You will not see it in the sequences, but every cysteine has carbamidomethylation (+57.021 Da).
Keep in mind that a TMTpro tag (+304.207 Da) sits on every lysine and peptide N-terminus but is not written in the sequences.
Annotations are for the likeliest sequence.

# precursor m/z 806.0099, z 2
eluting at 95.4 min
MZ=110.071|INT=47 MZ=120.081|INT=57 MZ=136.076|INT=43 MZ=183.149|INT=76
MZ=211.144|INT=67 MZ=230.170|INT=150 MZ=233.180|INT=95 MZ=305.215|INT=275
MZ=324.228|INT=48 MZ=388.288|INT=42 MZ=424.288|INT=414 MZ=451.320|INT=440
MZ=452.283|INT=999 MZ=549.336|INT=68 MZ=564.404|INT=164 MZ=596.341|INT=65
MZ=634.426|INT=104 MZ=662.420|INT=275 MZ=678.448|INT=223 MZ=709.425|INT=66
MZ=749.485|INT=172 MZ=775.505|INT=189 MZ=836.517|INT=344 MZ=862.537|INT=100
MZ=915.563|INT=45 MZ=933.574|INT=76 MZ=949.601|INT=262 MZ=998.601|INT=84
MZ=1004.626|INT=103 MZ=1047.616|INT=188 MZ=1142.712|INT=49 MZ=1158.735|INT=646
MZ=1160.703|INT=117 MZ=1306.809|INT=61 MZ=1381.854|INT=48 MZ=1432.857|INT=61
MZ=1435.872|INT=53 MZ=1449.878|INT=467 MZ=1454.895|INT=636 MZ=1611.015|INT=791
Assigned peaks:
mz,ion
452.28,b1
1611.02,precursor
451.32,y1
424.29,a1
836.52,y5
662.42,b3
305.22,tag ion
949.60,y6
678.45,y3
775.51,b4
1047.62,b7
749.49,y4
564.40,y2
1160.70,b8
634.43,a3
862.54,b5
933.57,b6
183.15,int(PI-CO)
549.34,b2
211.14,int(PI)
596.34,int(PILSAN)
120.08,imm. F
1142.71,y8-NH3
324.23,int(PIL)
915.56,b6-H2O
ID: FPILSANIK [99%]
Modifications: only the fixed ones
Monoisotopic mass: 1610.0053 Da
Mass error: -0.0 ppm
Intensity explained: 68%
Bonds covered: 8 of 8
Species: Rattus norvegicus
Residues the ladder does not order: none

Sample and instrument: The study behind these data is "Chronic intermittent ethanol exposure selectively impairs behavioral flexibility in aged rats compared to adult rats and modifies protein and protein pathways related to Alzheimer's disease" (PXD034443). Source organism: Rattus norvegicus. Conditions of this sample: material: hippocampus; time: young adult (8 weeks old at start); tmt mix: ethanol gavage and water gavage rats; fraction: 3. Proteolytic enzyme: trypsin. Measured on Q Exactive HF.